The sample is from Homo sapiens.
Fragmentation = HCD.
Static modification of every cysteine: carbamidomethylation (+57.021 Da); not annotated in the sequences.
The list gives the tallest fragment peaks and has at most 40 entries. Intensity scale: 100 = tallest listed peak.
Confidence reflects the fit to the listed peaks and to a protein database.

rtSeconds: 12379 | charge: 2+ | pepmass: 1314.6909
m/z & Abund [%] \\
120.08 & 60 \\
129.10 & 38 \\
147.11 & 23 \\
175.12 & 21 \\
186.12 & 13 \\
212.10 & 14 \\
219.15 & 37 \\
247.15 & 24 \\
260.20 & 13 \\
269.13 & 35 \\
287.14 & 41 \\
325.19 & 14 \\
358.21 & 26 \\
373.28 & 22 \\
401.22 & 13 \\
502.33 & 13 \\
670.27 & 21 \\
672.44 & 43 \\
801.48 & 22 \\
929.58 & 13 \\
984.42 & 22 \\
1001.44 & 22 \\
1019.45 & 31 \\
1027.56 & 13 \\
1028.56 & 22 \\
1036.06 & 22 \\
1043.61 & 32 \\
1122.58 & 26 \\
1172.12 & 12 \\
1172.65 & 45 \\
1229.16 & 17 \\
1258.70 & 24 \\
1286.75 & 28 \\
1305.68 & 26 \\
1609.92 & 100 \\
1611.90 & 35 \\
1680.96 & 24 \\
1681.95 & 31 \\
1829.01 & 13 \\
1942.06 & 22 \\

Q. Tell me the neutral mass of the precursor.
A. It comes to 2627.367 Da, via (m/z − 1.00728) × 2.

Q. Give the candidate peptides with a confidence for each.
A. ATNVGDEGGFAPNILENKEGLELLK
Match confidence: secure
Could also be: none

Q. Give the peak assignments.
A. imm. F = 120.08, y1-H2O = 129.10, y1 = 147.11, int PN = 212.10, y2 = 260.20, b3-H2O = 269.13, b3 = 287.14, int PNI = 325.19, y3 = 373.28, y4 = 502.33, b7-NH3 = 670.27, y6 = 672.44, y7 = 801.48, y8 = 929.58, b11-H2O = 1001.44, b11 = 1019.45, y19-NH3^2+ = 1027.56, y19^2+ = 1036.06, y9 = 1043.61, y10 = 1172.65, p-H2O^2+ = 1305.68, y14 = 1609.92, y15 = 1680.96, y18 = 1942.06

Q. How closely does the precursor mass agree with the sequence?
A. The deviation from the calculated m/z of 1314.6794 is +8.7 ppm.

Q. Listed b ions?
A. b3 and b11.

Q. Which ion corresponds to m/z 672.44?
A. At m/z 672.44: y6, corresponding to the last 6 residues (GLELLK), charge 1+.

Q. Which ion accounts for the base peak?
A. The peak at m/z 1609.92 is assigned to y14, which represents the last 14 residues (PNILENKEGLELLK), charge 1+.